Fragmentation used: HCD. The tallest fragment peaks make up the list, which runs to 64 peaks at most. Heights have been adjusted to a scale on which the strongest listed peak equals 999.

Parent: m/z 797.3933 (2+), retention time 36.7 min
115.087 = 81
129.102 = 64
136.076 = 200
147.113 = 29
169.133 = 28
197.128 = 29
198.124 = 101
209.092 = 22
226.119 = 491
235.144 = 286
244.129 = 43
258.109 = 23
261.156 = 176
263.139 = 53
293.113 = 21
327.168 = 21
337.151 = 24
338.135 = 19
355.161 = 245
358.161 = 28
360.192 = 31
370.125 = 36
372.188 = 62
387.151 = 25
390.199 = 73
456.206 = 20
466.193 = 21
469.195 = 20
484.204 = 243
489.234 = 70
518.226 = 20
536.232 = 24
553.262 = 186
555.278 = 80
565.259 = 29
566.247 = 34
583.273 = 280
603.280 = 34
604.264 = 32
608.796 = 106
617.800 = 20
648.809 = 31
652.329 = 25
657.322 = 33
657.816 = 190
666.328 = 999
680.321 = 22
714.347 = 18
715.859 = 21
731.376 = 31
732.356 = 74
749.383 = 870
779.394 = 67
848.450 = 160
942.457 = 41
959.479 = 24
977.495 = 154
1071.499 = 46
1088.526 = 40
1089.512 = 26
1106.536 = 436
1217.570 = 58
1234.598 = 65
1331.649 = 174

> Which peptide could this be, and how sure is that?
YVPQEEVPVYENK
Estimated probability: 0.99

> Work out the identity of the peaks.
* 147.113 = y_1
* 261.156 = y_2
* 390.199 = y_3
* 553.262 = y_4
* 652.329 = y_5
* 749.383 = y_6
* 848.450 = y_7
* 977.495 = y_8
* 1106.536 = y_9
* 1234.598 = y_10
* 617.800 = y_10^2
* 1331.649 = y_11
* 666.328 = y_11^2
* 715.859 = y_12^2
* 263.139 = b_2
* 360.192 = b_3
* 942.457 = b_8
* 129.102 = y_1-H2O
* 244.129 = y_2-NH3
* 372.188 = y_3-H2O
* 536.232 = y_4-NH3
* 731.376 = y_6-H2O
* 732.356 = y_6-NH3
* 959.479 = y_8-H2O
* 1088.526 = y_9-H2O
* 1089.512 = y_9-NH3
* 1217.570 = y_10-NH3
* 608.796 = y_10-H2O^2
* 657.322 = y_11-H2O^2
* 657.816 = y_11-NH3^2
* 235.144 = a_2
* 169.133 = int(VP-CO)
* 197.128 = int(VP)
* 198.124 = int(PQ-CO)
* 226.119 = int(PQ)
* 258.109 = int(QE)
* 293.113 = int(YE)
* 337.151 = int(PQE-H2O)
* 355.161 = int(PQE)
* 358.161 = int(EEV)
* 387.151 = int(QEE)
* 484.204 = int(PQEE)
* 489.234 = int(PVYE)
* 583.273 = int(PQEEV)
* 603.280 = int(PVYEN)
* 680.321 = int(PQEEVP)
* 136.076 = immonium Y

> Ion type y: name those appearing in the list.
y1, y2, y3, y4, y5, y6, y7, y8, y9, y10, y11 and y12.